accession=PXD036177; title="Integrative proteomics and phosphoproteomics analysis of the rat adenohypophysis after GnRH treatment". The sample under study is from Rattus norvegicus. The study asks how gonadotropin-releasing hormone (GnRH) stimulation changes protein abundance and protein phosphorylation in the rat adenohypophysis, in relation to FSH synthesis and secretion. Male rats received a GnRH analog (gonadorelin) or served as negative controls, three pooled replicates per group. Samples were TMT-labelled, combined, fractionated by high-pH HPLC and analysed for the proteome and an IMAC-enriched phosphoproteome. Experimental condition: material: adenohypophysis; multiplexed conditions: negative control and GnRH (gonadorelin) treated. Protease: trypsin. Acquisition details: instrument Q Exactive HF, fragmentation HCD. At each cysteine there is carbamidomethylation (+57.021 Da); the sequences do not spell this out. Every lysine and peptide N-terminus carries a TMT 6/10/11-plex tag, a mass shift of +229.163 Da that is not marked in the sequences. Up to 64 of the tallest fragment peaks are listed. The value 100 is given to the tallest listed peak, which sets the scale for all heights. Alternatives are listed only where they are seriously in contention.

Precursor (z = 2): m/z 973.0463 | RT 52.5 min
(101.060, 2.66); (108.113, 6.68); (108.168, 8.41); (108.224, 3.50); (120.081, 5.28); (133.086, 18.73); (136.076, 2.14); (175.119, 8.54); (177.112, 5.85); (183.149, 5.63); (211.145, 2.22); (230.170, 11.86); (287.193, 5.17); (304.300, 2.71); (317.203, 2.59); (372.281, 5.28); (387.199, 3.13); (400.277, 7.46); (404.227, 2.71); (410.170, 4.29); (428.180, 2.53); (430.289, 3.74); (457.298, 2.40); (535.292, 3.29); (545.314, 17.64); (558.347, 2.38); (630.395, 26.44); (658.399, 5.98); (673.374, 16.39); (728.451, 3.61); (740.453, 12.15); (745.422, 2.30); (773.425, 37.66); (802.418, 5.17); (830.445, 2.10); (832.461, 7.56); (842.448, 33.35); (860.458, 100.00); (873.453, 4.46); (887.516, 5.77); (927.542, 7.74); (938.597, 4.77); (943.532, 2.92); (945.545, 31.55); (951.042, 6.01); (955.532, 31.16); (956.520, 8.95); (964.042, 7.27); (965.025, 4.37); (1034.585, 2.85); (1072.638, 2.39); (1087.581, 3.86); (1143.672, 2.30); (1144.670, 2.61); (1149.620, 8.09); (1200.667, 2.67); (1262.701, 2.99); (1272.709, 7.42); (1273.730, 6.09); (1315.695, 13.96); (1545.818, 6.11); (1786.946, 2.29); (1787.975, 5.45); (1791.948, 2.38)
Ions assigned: 175.119 = y1 +R, 404.227 = y3 +TQ, 630.395 = y5 +II, 745.422 = y6 +D, 1072.638 = y9 +TII, 1143.672 = y10 +A, 1272.709 = y11 +E, 1545.818 = y14 +GTD, 287.193 = b1 +G, 400.277 = b2 +I, 457.298 = b3 +G, 558.347 = b4 +T, 673.374 = b5 +D, 802.418 = b6 +E, 873.453 = b7 +A, 1087.581 = b9 +TI, 1200.667 = b10 +I, 1315.695 = b11 +D, 387.199 = y3-NH3, 372.281 = a2, 964.042 = p-H2O++, 230.170 = whole tag, 1144.670 = y10 13C
Putative peptide: GIGTDEATIIDIITQR 99%
Explained intensity: 26%
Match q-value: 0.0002
Order not shown by the fragments: T8-I9, T14-Q15